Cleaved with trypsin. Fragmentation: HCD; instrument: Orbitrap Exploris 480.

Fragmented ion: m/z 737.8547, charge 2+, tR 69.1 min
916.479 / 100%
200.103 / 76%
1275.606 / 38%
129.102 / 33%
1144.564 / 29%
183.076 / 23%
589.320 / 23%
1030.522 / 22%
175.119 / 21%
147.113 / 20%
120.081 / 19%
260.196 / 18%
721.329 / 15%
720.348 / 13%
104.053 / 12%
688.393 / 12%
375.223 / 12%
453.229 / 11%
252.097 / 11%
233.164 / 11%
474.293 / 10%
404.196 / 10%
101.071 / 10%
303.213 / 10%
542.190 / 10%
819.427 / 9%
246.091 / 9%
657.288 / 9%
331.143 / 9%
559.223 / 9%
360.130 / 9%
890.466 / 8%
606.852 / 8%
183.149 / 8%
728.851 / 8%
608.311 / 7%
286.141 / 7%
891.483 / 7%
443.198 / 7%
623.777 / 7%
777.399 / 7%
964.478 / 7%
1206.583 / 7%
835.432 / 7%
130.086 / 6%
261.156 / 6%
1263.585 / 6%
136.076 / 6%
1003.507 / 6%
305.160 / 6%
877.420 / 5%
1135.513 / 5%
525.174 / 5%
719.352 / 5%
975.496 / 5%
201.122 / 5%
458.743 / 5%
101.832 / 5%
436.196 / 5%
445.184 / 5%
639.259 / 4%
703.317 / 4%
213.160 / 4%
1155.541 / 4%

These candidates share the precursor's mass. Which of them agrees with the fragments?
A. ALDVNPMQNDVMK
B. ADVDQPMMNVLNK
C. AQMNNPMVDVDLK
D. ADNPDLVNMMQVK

Option C, AQMNNPMVDVDLK.

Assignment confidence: confident, 99%
Fragment ions:
101.071 Imm-Q
104.053 Imm-M
129.102 y1-H2O
130.086 y1-NH3
147.113 y1
183.076 b2-NH3
200.103 b2
246.091 int. MN
260.196 y2
331.143 b3
360.130 int. MNN
375.223 y3
443.198 int. PMVD
445.184 b4
458.743 y8++
474.293 y4
559.223 b5
589.320 y5
639.259 b6-NH3
657.288 int. PMVDVD
688.393 y6
728.851 p-H2O++
819.427 y7
916.479 y8
1030.522 y9
1144.564 y10
1275.606 y11
Likely also present: FLKEVC[+57.0215]LLNQENIMDSKK, charge 3, m/z 737.05; its peaks: y5 608.311, b6 777.399, y7 835.432, y8 964.478, y10 1206.583